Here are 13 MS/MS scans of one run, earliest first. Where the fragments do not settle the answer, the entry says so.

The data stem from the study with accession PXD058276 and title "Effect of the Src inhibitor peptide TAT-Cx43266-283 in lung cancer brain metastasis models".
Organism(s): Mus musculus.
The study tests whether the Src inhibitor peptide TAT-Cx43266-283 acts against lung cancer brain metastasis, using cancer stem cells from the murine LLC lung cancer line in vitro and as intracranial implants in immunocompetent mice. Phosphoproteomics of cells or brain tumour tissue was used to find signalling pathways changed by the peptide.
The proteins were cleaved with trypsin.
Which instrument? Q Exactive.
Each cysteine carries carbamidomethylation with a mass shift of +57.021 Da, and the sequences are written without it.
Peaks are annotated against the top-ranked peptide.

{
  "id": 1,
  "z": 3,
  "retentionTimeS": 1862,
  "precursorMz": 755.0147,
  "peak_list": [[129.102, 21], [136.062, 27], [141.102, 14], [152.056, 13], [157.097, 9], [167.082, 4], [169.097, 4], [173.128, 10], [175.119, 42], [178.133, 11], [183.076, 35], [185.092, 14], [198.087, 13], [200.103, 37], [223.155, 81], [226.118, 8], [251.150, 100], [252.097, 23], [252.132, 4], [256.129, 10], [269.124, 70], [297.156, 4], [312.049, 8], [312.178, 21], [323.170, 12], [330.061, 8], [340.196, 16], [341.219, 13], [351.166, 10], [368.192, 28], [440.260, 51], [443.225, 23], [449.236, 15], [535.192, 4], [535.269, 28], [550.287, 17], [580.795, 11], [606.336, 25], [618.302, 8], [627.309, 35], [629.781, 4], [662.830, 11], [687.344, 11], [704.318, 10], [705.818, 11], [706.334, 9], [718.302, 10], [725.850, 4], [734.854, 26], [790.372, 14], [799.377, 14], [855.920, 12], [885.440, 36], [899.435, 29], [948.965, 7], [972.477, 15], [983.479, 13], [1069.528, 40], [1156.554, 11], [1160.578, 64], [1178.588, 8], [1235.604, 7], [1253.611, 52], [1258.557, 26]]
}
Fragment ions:
- internal AP-CO, 141.102
- internal PS-CO, 157.097
- internal PS-H2O, 167.082
- internal AP, 169.097
- y1+, 175.119
- b2-NH3+, 183.076
- internal PS, 185.092
- b2+, 200.103
- internal SAP, 256.129
- b3-H3PO4+, 269.124
- y2+, 312.178
- b4-H3PO4+, 368.192
- y7++, 443.225
- y3+, 449.236
- b5-H2O+, 535.192
- y9++, 535.269
- y4+, 550.287
- y11-H2O++, 618.302
- y11++, 627.309
- y12++, 662.830
- y5+, 687.344
- y13++, 706.334
- y14-H2O++, 725.850
- y14++, 734.854
- y15-H2O++, 790.372
- y15++, 799.377
- y16++, 855.920
- y7+, 885.440
- y17++, 899.435
- y18++, 948.965
- y8+, 972.477
- y19-H3PO4++, 983.479
- y9+, 1069.528
- y10+, 1156.554
- y11-H2O+, 1235.604
- y11+, 1253.611
First choice: AQS[+79.9663]VSLEGSAPSPSPTHTHHR (prob. 99%)
Mods: phosphorylation on S3
Elemental formula: C91H144N31O35P
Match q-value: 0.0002

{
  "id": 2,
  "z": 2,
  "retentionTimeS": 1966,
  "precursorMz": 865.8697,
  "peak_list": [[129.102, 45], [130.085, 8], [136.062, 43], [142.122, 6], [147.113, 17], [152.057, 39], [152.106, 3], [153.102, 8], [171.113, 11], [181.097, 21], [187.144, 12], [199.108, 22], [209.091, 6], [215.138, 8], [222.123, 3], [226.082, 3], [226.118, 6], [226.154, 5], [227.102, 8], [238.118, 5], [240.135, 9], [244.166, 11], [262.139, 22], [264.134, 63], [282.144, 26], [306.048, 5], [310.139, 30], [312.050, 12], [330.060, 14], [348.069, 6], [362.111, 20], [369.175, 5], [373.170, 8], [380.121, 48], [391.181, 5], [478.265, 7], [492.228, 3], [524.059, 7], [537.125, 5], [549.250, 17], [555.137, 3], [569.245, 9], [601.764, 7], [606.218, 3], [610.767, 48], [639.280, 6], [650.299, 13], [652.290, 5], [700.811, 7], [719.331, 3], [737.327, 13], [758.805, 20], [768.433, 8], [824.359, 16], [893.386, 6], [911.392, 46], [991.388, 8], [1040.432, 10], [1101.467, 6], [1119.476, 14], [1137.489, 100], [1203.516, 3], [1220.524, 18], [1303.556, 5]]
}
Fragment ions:
- y1-H2O+, 129.102
- y1-NH3+, 130.085
- y1+, 147.113
- internal TP-CO, 171.113
- internal TP-H2O, 181.097
- a2+, 187.144
- internal TP, 199.108
- internal PE-H2O, 209.091
- b2+, 215.138
- internal PE, 227.102
- y2+, 262.139
- internal PTT[+79.9663]-H2O, 362.111
- y3-H2O+, 373.170
- internal PTT[+79.9663], 380.121
- y3+, 391.181
- y4+, 492.228
- y5+, 549.250
- y11++, 569.245
- internal PTT[+79.9663]PE, 606.218
- y12-H3PO4++, 610.767
- y6+, 650.299
- y7+, 737.327
- y14++, 758.805
- y8+, 824.359
- y9-H2O+, 893.386
- y9+, 911.392
- y10+, 1040.432
- y11-H2O+, 1119.476
- y11+, 1137.489
- y12-H3PO4+, 1220.524
First choice: LTPTT[+79.9663]PESSSTGTEDK (prob. 98%)
Mods: phosphorylation on T5
Elemental formula: C67H112N17O34P

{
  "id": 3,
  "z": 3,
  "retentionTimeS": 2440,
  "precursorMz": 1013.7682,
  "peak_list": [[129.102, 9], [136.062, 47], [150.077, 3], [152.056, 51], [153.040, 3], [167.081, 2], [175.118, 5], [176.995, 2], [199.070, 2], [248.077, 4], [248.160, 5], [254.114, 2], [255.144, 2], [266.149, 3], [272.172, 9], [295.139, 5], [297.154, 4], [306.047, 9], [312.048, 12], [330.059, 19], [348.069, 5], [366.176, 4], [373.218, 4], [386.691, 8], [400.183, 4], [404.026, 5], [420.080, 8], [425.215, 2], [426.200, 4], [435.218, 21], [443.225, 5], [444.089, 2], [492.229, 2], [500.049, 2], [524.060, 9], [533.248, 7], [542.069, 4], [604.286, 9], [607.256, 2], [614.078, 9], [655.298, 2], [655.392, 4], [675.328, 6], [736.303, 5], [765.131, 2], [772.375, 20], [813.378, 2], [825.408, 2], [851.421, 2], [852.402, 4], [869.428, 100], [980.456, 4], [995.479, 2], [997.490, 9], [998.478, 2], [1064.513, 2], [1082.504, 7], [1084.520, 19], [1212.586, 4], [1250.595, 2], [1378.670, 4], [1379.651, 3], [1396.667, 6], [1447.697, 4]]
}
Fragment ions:
- y1+, 175.118
- y2-NH3+, 255.144
- internal PPA, 266.149
- y2+, 272.172
- b3-H2O+, 297.154
- y3+, 373.218
- y7++, 386.691
- internal PSQS, 400.183
- b4-H2O+, 425.215
- b4-NH3+, 426.200
- y8++, 435.218
- b4+, 443.225
- y4+, 533.248
- y5+, 604.286
- b6+, 655.298
- y6+, 675.328
- y7+, 772.375
- b8+, 813.378
- y8-H2O+, 851.421
- y8-NH3+, 852.402
- y8+, 869.428
- y9-NH3+, 980.456
- b10-H2O+, 995.479
- y9+, 997.490
- b11-H3PO4+, 1082.504
- y10+, 1084.520
- y11+, 1212.586
- b13-H3PO4+, 1250.595
- b14-H3PO4+, 1378.670
- y13-NH3+, 1379.651
- y13+, 1396.667
First choice: AKDQPDGTSLS[+79.9663]PAQS[+79.9663]PSQSQPPAACTPR (prob. 65%); or AKDQPDGTS[+79.9663]LSPAQS[+79.9663]PSQSQPPAACTPR (prob. 30%)
These differ only in where the modification sits.

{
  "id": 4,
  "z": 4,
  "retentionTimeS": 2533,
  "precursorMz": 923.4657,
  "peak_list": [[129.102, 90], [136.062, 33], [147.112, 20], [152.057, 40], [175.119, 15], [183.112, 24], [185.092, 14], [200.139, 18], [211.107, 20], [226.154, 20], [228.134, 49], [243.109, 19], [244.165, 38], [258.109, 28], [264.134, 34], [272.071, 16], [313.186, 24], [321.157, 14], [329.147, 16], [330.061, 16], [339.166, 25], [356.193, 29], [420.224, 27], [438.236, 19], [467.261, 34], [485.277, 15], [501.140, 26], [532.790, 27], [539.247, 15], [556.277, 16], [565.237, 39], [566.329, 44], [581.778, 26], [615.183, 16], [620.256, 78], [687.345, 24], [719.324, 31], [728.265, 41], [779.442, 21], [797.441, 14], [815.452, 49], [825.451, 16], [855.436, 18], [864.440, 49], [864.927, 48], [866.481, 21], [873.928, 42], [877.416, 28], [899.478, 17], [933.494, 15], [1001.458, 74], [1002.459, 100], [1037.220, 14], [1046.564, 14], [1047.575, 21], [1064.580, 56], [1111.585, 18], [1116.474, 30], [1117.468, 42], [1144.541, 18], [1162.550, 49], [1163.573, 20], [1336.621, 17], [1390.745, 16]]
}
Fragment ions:
- y1-H2O+, 129.102
- y1+, 147.112
- a2+, 200.139
- b2-NH3+, 211.107
- y2-H2O+, 226.154
- b2+, 228.134
- y2+, 244.165
- y3-H3PO4+, 313.186
- internal QEA, 329.147
- b3-NH3+, 339.166
- b3+, 356.193
- internal PGPSV, 438.236
- y5-H3PO4+, 467.261
- y11-H3PO4++, 532.790
- b5-NH3+, 539.247
- b5+, 556.277
- y5+, 565.237
- internal PGPSVK, 566.329
- y11++, 581.778
- y8-H3PO4+, 779.442
- y17-H3PO4++, 815.452
- y17-H2O++, 855.436
- y17++, 864.440
- y8+, 877.416
- b18-H3PO4++, 933.494
- y11-H3PO4+, 1064.580
- b10+, 1111.585
- y11-H2O+, 1144.541
- y11+, 1162.550
- b13-H3PO4+, 1390.745
First choice: LNQEALQTGRPLS[+79.9663]PIGHAPGPSVKPTSPSKPGS[+79.9663]PK (prob. 85%); or anything else (prob. 15%)
Mods: phosphorylation on S13 and phosphorylation on S33
Elemental formula: C155H258N46O54P2
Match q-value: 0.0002

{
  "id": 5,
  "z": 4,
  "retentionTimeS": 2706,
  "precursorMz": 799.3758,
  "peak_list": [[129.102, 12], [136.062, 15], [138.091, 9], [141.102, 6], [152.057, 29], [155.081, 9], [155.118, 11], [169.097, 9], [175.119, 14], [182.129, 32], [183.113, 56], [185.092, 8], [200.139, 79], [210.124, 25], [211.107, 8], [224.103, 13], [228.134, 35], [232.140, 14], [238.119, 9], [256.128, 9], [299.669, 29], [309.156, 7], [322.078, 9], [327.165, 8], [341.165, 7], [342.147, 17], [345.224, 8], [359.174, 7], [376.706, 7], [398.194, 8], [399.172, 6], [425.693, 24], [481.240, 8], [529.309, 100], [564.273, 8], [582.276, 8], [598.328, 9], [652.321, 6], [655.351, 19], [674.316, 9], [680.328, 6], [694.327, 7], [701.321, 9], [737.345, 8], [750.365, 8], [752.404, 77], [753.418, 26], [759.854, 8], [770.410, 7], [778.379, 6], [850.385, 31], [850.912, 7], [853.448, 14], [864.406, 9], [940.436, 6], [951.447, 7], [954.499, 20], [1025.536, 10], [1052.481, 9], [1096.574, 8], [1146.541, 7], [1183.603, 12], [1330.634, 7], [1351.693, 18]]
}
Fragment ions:
- internal PA-CO, 141.102
- internal GP, 155.081
- internal PA, 169.097
- y1+, 175.119
- internal PS, 185.092
- a2+, 200.139
- b2-H2O+, 210.124
- b2-NH3+, 211.107
- b2+, 228.134
- y2+, 232.140
- internal PAS-H2O, 238.119
- internal PAS, 256.128
- y6-H3PO4++, 299.669
- internal PGS[+79.9663], 322.078
- internal PASA, 327.165
- b3-H2O+, 341.165
- b3-NH3+, 342.147
- y3+, 345.224
- b3+, 359.174
- y8-H3PO4++, 376.706
- b4-NH3+, 399.172
- y8++, 425.693
- y5+, 529.309
- b6-H2O+, 582.276
- y6-H3PO4+, 598.328
- y7-H3PO4+, 655.351
- b14-H2O++, 674.316
- y8-H3PO4+, 752.404
- y8+, 850.385
- y9-H3PO4+, 853.448
- b18-H2O++, 864.406
- b10-H2O+, 940.436
- y10-H3PO4+, 954.499
- y11-H3PO4+, 1025.536
- y10+, 1052.481
- y12-H3PO4+, 1096.574
- y13-H3PO4+, 1183.603
- y15-H3PO4+, 1351.693
First choice: QVMGPSGPGFHGNVVSGHPASAATTPGS[+79.9663]PSLGR (prob. 90%)
Mods: phosphorylation on S28
Elemental formula: C133H209N42O46PS
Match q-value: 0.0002

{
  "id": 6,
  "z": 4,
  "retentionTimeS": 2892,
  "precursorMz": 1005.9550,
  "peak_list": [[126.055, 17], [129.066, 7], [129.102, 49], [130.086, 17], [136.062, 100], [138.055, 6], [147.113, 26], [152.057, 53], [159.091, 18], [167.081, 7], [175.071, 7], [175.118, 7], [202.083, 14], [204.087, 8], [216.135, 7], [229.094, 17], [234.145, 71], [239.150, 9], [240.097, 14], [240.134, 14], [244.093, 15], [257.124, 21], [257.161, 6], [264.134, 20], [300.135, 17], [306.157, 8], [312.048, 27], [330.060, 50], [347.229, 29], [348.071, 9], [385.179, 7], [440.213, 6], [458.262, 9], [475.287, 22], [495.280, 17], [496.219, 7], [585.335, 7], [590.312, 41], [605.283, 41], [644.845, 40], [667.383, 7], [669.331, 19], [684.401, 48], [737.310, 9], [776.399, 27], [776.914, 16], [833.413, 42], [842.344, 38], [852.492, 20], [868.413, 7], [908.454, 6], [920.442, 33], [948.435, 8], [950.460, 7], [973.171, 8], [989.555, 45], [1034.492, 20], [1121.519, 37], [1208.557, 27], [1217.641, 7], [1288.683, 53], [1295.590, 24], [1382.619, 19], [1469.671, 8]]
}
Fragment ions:
- y1-H2O+, 129.102
- y1-NH3+, 130.086
- y1+, 147.113
- imm. W, 159.091
- internal SS, 175.071
- internal SN, 202.083
- y2-H2O+, 216.135
- internal NN, 229.094
- y2+, 234.145
- b2-H2O+, 239.150
- b2-NH3+, 240.134
- internal DQ, 244.093
- internal QQ, 257.124
- b2+, 257.161
- internal PMA, 300.135
- internal PAH, 306.157
- y3+, 347.229
- y4-NH3+, 458.262
- y4+, 475.287
- b9++, 495.280
- b5+, 585.335
- y5+, 590.312
- internal PAHPMA, 605.283
- b12++, 644.845
- b6-NH3+, 667.383
- b6+, 684.401
- y6+, 776.399
- y7+, 833.413
- b8+, 852.492
- y8+, 920.442
- b9+, 989.555
- y9+, 1034.492
- y10+, 1121.519
- y11+, 1208.557
- b11+, 1217.641
- b12+, 1288.683
- y12+, 1295.590
- y13+, 1382.619
First choice: KQQSLVPAHPMAPPS[+79.9663]PSTTSSNNNSSSSSNSGWDQLSK (prob. 55%); or KQQSLVPAHPMAPPSPS[+79.9663]TTSSNNNSSSSSNSGWDQLSK (prob. 10%); or KQQSLVPAHPMAPPSPSTTS[+79.9663]SNNNSSSSSNSGWDQLSK (prob. 10%); or KQQSLVPAHPMAPPSPSTTSS[+79.9663]NNNSSSSSNSGWDQLSK (prob. 5%); or anything else (prob. 20%)
These differ only in where the modification sits.

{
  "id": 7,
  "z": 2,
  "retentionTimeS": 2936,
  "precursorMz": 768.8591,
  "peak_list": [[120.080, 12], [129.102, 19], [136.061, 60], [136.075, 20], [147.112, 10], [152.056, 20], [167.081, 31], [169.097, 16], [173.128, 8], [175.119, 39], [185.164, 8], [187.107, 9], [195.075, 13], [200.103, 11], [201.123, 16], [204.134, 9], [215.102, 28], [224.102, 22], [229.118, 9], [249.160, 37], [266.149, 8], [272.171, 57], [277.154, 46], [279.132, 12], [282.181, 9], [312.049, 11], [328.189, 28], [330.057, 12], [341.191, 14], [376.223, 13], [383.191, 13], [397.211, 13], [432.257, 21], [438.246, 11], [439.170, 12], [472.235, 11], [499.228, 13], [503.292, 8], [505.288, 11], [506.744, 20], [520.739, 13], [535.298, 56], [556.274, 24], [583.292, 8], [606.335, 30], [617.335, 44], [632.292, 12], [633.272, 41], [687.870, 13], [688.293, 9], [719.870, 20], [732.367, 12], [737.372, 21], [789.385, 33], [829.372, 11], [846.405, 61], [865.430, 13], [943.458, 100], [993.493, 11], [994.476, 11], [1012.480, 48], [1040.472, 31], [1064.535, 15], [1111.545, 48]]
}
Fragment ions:
- y1+, 175.119
- a2+, 187.107
- b2+, 215.102
- b3+, 328.189
- y4+, 432.257
- y10++, 472.235
- y5+, 503.292
- y11-H3PO4++, 506.744
- y12-H3PO4++, 556.274
- y6+, 617.335
- parent-H3PO4++, 719.870
- y7+, 732.367
- y8+, 789.385
- y9-NH3+, 829.372
- y9+, 846.405
- y10+, 943.458
- y11-H3PO4+, 1012.480
- y12-H3PO4+, 1111.545
First choice: VDIVS[+79.9663]PGGDNAGSLR (prob. 99%)
Mods: phosphorylation on S5
Elemental formula: C60H102N19O26P
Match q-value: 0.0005

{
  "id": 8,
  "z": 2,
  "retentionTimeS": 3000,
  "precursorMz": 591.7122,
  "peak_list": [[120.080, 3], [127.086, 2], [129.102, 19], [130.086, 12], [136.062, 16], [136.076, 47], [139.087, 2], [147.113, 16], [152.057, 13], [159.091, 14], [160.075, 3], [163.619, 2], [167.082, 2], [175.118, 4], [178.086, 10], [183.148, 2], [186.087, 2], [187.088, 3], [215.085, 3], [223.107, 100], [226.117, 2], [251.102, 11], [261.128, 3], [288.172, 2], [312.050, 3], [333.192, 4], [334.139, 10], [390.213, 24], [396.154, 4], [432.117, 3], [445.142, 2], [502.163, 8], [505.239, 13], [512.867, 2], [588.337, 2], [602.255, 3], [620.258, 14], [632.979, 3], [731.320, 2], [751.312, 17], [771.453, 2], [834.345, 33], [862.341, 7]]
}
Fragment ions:
- y1-H2O+, 129.102
- y1-NH3+, 130.086
- imm. Y, 136.076
- y1+, 147.113
- imm. W, 159.091
- a2+, 223.107
- b2+, 251.102
- y2+, 333.192
- b3-H3PO4+, 334.139
- y3+, 390.213
- b3+, 432.117
- y4+, 505.239
- y5-H2O+, 602.255
- y6+, 751.312
- y7-H3PO4+, 834.345
First choice: SYT[+79.9663]MDDGWK (prob. 98%)
Mods: phosphorylation on T3
Elemental formula: C48H68N11O20PS
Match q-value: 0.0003

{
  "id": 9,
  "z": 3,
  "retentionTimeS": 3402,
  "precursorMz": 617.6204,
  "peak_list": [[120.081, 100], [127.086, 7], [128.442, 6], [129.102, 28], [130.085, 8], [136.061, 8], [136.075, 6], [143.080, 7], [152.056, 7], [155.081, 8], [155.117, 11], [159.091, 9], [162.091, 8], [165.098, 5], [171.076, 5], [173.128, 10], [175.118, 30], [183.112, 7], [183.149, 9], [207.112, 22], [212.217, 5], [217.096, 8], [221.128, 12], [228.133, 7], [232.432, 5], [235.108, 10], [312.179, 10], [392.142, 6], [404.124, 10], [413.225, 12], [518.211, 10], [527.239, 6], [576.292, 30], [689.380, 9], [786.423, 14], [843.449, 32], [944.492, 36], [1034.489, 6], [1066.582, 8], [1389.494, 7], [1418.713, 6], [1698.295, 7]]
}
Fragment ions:
- imm. F, 120.081
- internal GP-CO, 127.086
- imm. Y, 136.075
- internal GP, 155.081
- y1+, 175.118
- a2+, 207.112
- b2-H2O+, 217.096
- b2+, 235.108
- y2+, 312.179
- y3+, 413.225
- y4+, 576.292
- y5+, 689.380
- y6+, 786.423
- y7+, 843.449
- y8+, 944.492
First choice: FSTFS[+79.9663]GSITGPLYTHR (prob. 50%); or FSTFSGS[+79.9663]ITGPLYTHR (prob. 25%); or FST[+79.9663]FSGSITGPLYTHR (prob. 20%); or FS[+79.9663]TFSGSITGPLYTHR (prob. 5%)
These differ only in where the modification sits.

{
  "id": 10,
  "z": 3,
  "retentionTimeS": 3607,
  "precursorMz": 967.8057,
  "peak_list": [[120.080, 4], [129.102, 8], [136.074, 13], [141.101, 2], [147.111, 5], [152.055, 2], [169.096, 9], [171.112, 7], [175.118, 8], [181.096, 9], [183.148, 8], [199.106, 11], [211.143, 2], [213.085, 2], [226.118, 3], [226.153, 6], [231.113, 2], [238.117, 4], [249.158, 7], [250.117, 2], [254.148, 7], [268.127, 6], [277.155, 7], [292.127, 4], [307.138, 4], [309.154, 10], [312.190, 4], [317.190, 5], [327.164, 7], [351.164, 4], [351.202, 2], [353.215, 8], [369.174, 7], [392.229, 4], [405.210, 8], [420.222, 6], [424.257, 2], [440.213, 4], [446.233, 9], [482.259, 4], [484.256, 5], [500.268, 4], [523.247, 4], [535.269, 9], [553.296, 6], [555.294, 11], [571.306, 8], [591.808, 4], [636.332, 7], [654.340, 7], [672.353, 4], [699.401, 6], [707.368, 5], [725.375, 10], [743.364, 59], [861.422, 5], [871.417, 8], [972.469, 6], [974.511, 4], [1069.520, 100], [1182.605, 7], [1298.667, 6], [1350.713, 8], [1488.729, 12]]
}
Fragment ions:
- internal AP-CO, 141.101
- internal AP, 169.096
- internal PT-CO, 171.112
- y1+, 175.118
- internal PT-H2O, 181.096
- internal LP-CO, 183.148
- internal PT, 199.106
- internal LP, 211.143
- internal QP, 226.118
- internal VM, 231.113
- internal PGV, 254.148
- internal PTQ-H2O, 309.154
- internal LPT, 312.190
- y3+, 317.190
- internal PTQ, 327.164
- internal PGVV, 353.215
- b5-H2O+, 440.213
- y4+, 446.233
- internal PGVVM, 484.256
- internal PTSTI, 500.268
- y10++, 535.269
- internal PGVVMA, 555.294
- internal PTSTIA, 571.306
- y11++, 591.808
- b7-H2O+, 654.340
- b7+, 672.353
- b8-H2O+, 725.375
- y7+, 743.364
- y8+, 871.417
- y9+, 972.469
- y10+, 1069.520
- y11+, 1182.605
First choice: TAPTSTIAPGVVMASS[+79.9663]PALPTQPAEEAAR (prob. 70%); or TAPTSTIAPGVVMAS[+79.9663]SPALPTQPAEEAAR (prob. 20%); or anything else (prob. 10%)
These differ only in where the modification sits.

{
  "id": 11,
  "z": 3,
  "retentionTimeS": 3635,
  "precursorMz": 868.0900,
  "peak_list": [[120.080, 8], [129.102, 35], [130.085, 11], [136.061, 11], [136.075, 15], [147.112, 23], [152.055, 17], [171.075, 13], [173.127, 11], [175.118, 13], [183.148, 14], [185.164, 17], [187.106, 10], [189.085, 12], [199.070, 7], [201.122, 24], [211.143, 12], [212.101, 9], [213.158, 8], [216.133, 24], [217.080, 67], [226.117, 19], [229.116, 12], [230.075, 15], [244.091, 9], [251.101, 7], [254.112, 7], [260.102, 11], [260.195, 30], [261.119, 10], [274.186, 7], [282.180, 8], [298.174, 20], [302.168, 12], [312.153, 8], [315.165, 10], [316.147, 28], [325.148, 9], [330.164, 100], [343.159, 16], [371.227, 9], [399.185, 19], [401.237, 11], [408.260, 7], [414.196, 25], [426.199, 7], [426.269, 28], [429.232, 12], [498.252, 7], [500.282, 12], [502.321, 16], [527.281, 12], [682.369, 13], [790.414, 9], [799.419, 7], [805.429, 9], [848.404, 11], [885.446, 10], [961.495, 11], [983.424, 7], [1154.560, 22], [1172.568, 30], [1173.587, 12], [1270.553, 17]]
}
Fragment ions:
- y1-H2O+, 129.102
- y1-NH3+, 130.085
- imm. Y, 136.075
- y1+, 147.112
- internal SI-CO, 173.127
- internal PL-CO, 183.148
- internal LV-CO, 185.164
- internal VS, 187.106
- a2+, 189.085
- b2-H2O+, 199.070
- internal SI, 201.122
- internal PL, 211.143
- internal PN, 212.101
- internal LV, 213.158
- internal SK, 216.133
- b2+, 217.080
- internal DL, 229.116
- y2+, 260.195
- internal PLS, 298.174
- a3+, 302.168
- b3-H2O+, 312.153
- internal SID, 316.147
- b3+, 330.164
- y3-H2O+, 371.227
- a4+, 401.237
- internal PLSK, 426.269
- b4+, 429.232
- b5-H2O+, 498.252
- y4+, 502.321
- y15-H3PO4++, 799.419
- y7+, 805.429
- y15++, 848.404
- y11-H3PO4+, 1172.568
- y11+, 1270.553
First choice: TDLVSIDYPLSKPNS[+79.9663]SSTDLEIK (prob. 45%); or TDLVSIDYPLSKPNSS[+79.9663]STDLEIK (prob. 40%); or anything else (prob. 15%)
These differ only in where the modification sits.

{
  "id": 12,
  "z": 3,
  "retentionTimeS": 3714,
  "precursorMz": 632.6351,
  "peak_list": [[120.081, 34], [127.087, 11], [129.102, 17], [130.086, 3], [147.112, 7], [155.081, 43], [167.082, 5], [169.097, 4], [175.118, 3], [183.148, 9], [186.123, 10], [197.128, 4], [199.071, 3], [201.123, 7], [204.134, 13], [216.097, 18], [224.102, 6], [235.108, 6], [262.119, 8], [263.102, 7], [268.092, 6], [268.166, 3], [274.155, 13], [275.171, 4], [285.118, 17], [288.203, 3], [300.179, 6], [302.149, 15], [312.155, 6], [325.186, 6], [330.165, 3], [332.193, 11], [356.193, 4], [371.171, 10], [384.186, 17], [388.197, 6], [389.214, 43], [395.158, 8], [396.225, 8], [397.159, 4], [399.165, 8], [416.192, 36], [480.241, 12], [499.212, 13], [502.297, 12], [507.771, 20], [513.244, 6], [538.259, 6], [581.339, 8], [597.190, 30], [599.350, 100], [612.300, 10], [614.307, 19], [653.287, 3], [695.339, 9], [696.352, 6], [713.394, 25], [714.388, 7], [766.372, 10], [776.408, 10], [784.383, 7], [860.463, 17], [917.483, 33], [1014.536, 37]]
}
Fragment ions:
- imm. F, 120.081
- internal PG-CO, 127.087
- y1-H2O+, 129.102
- y1-NH3+, 130.086
- y1+, 147.112
- internal PG, 155.081
- internal AP, 169.097
- y2-H2O+, 186.123
- b2-NH3+, 199.071
- y2+, 204.134
- b2+, 216.097
- internal FN, 262.119
- internal PLG, 268.166
- y3+, 275.171
- b3-H3PO4+, 285.118
- y7++, 300.179
- internal PGF, 302.149
- internal DIT-H2O, 312.155
- internal NPL, 325.186
- internal DIT, 330.165
- y4+, 332.193
- b4-H3PO4+, 384.186
- y5+, 389.214
- internal PLGGA, 396.225
- internal PGFN, 416.192
- b5-H3PO4+, 499.212
- y6+, 502.297
- y11++, 507.771
- internal PGFNP, 513.244
- b5+, 597.190
- y7+, 599.350
- b6-H3PO4+, 612.300
- y8+, 713.394
- b8-H3PO4+, 784.383
- y9+, 860.463
- y10+, 917.483
- y11+, 1014.536
First choice: SQS[+79.9663]VDITAPGFNPLGGAGK (prob. 98%)
Mods: phosphorylation on S3
Elemental formula: C79H127N22O30P
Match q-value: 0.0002

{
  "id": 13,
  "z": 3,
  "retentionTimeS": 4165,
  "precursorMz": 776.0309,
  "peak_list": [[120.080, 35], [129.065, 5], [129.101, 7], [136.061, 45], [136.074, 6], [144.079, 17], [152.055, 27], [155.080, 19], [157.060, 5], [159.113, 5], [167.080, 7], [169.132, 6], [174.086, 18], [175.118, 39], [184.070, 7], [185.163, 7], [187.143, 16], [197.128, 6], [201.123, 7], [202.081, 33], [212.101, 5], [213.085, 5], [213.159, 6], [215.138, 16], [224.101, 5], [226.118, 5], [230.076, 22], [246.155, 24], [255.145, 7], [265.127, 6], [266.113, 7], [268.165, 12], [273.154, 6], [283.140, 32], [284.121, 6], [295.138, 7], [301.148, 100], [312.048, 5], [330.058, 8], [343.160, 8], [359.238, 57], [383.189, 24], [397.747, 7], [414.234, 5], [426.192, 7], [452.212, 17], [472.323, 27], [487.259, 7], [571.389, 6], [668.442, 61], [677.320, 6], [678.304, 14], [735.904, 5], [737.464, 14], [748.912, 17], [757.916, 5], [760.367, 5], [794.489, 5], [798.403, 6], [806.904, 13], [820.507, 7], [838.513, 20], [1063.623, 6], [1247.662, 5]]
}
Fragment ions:
- internal PG, 155.080
- internal PV-CO, 169.132
- a2+, 174.086
- y1+, 175.118
- b2-H2O+, 184.070
- internal VL-CO, 185.163
- internal PV, 197.128
- internal LS, 201.123
- b2+, 202.081
- internal DP, 213.085
- internal VL, 213.159
- internal PQ, 226.118
- y2+, 246.155
- internal PGL, 268.165
- a3+, 273.154
- b3-H2O+, 283.140
- b3-NH3+, 284.121
- b3+, 301.148
- y3+, 359.238
- internal DPGL, 383.189
- b4+, 414.234
- y4+, 472.323
- y5+, 571.389
- y6+, 668.442
- y7-H3PO4+, 737.464
- y15-H3PO4++, 806.904
- y8-H3PO4+, 838.513
- y10-H3PO4+, 1063.623
First choice: NSVLSDPGLDS[+79.9663]PQTS[+79.9663]PVILAR (prob. 98%)
Mods: phosphorylation on S11 and phosphorylation on S15
Elemental formula: C93H158N26O39P2